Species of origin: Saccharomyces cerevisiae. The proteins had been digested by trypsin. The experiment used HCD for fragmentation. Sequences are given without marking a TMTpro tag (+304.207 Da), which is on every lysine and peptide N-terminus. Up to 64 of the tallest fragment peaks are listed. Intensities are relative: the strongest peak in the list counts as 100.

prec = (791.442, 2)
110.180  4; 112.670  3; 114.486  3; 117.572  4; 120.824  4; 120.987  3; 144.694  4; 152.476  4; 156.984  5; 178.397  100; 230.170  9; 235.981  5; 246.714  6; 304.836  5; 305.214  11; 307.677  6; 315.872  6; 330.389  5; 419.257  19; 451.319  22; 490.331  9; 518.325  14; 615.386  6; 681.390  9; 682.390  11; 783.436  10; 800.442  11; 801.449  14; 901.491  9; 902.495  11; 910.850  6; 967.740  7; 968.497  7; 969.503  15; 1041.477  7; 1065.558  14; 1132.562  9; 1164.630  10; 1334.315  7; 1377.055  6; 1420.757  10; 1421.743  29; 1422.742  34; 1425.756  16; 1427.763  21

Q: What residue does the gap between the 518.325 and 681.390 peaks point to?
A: Peak-to-peak difference 163.065; matches tyrosine (Y), residue mass 163.063.

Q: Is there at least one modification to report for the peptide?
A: No, there is none to report.

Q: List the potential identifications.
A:
#1 NVYTGEYK, 99%

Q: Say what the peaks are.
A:
intact tag 305.214
b1+ 419.257
y1+ 451.319
a2+ 490.331
b2+ 518.325
b3+ 681.390
y4+ 800.442
y5+ 901.491
b6+ 968.497

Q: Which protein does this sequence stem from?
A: Aconitate hydratase, mitochondrial (ACO1, P19414), residues 631 to 638.

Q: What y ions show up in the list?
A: y1, y4 and y5.